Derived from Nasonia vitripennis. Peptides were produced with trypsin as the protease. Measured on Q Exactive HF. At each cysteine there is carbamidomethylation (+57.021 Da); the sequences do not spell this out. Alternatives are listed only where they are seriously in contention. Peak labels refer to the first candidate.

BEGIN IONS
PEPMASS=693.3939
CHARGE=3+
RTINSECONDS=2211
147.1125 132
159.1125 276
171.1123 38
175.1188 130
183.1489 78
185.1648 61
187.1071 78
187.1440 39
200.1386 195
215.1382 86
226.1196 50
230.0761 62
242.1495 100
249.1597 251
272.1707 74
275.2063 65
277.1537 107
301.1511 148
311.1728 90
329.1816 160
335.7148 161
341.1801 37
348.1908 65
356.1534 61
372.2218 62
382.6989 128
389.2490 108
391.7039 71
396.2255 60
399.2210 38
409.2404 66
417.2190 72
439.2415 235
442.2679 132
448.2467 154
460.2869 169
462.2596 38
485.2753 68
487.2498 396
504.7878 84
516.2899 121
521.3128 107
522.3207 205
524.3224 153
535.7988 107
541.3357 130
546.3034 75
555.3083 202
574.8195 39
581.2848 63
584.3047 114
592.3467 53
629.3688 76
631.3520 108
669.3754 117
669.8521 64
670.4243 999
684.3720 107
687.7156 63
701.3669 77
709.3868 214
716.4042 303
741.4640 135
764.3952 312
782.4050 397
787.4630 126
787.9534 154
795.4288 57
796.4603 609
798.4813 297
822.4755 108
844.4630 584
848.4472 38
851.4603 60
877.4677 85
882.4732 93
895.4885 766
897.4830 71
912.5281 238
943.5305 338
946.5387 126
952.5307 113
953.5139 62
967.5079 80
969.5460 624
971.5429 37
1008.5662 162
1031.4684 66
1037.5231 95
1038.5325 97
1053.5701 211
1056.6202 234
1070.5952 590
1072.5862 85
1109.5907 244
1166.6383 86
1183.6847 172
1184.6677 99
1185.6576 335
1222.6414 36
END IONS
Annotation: 147.1125 y1, 275.2063 y2, 389.2490 y3, 460.2869 y4, 670.4243 y6, 335.7148 y6(2+), 741.4640 y7, 798.4813 y8, 912.5281 y9, 969.5460 y10, 485.2753 y10(2+), 1070.5952 y11, 535.7988 y11(2+), 1183.6847 y12, 592.3467 y12(2+), 796.4603 y16(2+), 882.4732 y18(2+), 946.5387 y19(2+), 631.3520 y19(3+), 187.1071 b2, 372.2218 b4, 487.2498 b5, 584.3047 b6, 341.1801 b7(2+), 782.4050 b8, 391.7039 b8(2+), 895.4885 b9, 448.2467 b9(2+), 1008.5662 b10, 504.7878 b10(2+), 555.3083 b11(2+), 1166.6383 b12, 952.5307 y10-NH3, 1053.5701 y11-NH3, 787.4630 y16-H2O(2+), 787.9534 y16-NH3(2+), 764.3952 b8-H2O, 382.6989 b8-H2O(2+), 877.4677 b9-H2O, 439.2415 b9-H2O(2+), 546.3034 b11-H2O(2+), 574.8195 b12-H2O(2+), 159.1125 a2, 687.7156 precursor-NH3(3+), 187.1440 int(TL-CO), 215.1382 int(TL), 226.1196 int(GAP), 301.1511 int(KGD), 396.2255 int(PIAN), 409.2404 int(PPTL)
Candidates:
1. SVKGDPPTLLTGNGAPIANKK 0.99
Calculated mass: 2077.1532 Da; Share of listed intensity explained: 61%; Backbone bonds with an ion: 18 of 20; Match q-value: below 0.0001; Taxon: Nasonia vitripennis; Measured neutral mass: 2077.160 Da; Order taken from the database: S1-V2, P16-I17